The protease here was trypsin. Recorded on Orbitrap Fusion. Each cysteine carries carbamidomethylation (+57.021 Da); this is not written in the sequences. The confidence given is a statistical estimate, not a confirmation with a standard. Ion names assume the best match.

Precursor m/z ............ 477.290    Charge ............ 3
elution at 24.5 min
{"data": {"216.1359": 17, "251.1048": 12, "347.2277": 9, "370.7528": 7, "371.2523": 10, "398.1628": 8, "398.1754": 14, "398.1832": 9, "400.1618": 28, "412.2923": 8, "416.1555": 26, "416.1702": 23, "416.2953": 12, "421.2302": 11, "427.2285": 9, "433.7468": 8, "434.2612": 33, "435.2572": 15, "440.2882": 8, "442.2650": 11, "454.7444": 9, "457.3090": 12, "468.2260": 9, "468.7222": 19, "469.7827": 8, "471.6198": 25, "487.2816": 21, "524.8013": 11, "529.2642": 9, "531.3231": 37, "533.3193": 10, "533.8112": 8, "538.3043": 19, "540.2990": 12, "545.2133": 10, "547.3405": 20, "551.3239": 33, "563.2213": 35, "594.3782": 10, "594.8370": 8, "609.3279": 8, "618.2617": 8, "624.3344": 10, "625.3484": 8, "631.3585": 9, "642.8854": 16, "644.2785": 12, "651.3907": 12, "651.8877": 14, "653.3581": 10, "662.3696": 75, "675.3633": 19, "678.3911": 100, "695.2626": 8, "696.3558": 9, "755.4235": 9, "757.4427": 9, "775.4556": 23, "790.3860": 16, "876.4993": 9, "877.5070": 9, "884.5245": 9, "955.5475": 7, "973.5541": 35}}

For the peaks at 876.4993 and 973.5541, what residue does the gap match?
Measured gap 97.0548 versus residue mass 97.0528: a match to proline (P).

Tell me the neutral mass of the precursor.
By the relation M = (m/z − 1.00728) × 3, M is 1428.848 Da.

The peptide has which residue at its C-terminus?
That is lysine (K).

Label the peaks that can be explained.
347.2277 -> y3 +SLK, 434.2612 -> y4 +S, 547.3405 -> y5 +I, 662.3696 -> y6 +D, 775.4556 -> y7 +I, 876.4993 -> y8 +T, 973.5541 -> y9 +P, 487.2816 -> y9(2+), 551.3239 -> y10(2+) +K, 594.8370 -> y11(2+) +S, 651.3907 -> y12(2+) +I, 457.3090 -> b4, 442.2650 -> b8(2+), 757.4427 -> y7-H2O, 955.5475 -> y9-H2O, 440.2882 -> b4-NH3, 433.7468 -> b8-NH3(2+), 533.3193 -> b10-H2O(2+), 533.8112 -> b10-NH3(2+), 471.6198 -> prec-NH3(3+), 540.2990 -> int PTIDI, 651.8877 -> y12(2+) iso1, 877.5070 -> y8 iso1

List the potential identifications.
KISKPTIDISSLK [99%]

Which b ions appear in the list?
b4 and b8.

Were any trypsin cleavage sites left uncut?
missed=1; after K1.